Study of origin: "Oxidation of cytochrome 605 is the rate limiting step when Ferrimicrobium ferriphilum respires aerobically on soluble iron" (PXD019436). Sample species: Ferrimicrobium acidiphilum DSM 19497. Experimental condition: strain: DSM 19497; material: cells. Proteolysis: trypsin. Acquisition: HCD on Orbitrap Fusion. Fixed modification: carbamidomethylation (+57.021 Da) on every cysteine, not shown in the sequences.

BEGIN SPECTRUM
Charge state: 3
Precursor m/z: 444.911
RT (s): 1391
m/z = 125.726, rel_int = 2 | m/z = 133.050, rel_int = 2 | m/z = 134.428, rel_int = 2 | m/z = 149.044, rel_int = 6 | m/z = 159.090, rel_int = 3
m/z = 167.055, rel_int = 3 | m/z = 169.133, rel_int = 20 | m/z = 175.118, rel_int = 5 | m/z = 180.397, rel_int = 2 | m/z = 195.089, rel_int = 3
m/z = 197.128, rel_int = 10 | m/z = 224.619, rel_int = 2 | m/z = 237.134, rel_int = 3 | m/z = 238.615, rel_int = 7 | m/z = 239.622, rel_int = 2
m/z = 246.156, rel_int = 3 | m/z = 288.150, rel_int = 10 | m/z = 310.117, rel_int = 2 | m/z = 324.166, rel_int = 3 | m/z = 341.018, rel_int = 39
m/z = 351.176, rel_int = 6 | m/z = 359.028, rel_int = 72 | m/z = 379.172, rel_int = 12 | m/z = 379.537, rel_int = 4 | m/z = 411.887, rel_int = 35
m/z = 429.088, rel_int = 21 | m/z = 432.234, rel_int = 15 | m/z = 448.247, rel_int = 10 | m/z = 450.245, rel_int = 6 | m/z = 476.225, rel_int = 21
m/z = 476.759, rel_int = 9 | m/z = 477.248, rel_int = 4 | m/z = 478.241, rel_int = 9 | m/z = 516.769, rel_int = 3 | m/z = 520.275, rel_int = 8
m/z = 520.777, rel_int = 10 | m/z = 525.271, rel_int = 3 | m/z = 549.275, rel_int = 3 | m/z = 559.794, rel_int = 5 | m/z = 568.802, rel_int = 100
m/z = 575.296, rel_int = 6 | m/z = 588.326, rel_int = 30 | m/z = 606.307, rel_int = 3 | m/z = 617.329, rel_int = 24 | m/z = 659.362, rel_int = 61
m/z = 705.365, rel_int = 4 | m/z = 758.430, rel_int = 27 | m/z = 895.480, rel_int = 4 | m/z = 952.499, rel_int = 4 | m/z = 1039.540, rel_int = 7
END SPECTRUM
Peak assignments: y1 +R = 175.118; y2 +A = 246.156; y3 +W = 432.234; y5 +GV = 588.326; y6 +A = 659.362; y7 +V = 758.430; y8 +H = 895.480; y8^2 = 448.247; y9^2 +G = 476.759; y10 +S = 1039.540; y10^2 = 520.275; y11^2 +P = 568.802; y11^3 = 379.537; y12^2 +P = 617.329; y12^3 = 411.887; b2 +VP = 197.128; b6 = 575.296; b6^2 = 288.150; y11-H2O^2 = 559.794; a2 = 169.133; int GH = 195.089; int HV = 237.134; int PSGH = 379.172; int PPSGH = 476.225; int PSGHV = 478.241; int PSGHVA = 549.275; immonium W = 159.090; y10^2 iso1 = 520.777
Putative peptide: VPPSGHVAGVWAR
Confidence in the match: 0.99
Modified residues: none
Calculated mass: 1331.7099 Da
Intensity explained: 69%
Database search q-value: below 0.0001
Specificity: one end was not made by the enzyme
Order not shown by the fragments: G9-V10